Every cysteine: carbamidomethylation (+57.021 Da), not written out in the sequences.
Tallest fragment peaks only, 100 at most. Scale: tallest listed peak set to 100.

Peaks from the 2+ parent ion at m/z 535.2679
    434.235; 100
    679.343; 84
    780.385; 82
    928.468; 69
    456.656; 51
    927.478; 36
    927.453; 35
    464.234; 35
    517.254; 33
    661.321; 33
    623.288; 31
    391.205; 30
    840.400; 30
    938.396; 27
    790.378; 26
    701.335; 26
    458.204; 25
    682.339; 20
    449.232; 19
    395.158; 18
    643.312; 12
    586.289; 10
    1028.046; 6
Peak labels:
434.235 y4
679.343 y7 +GST
780.385 y8 +T
927.453 y9 +F
464.234 y9++
391.205 b4
661.321 y7-H2O
Peptide call: AAFTGSTTTGR
Match probability: 0.90
Monoisotopic mass: 1068.5200 Da; Error: +1.2 ppm; Matched intensity: 48%; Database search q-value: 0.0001; Observed mass: 1068.521 Da

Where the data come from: Derived from Flavobacterium johnsoniae. Recorded for this sample: medium: CYE medium. The protease here was trypsin. Which instrument? timsTOF Pro.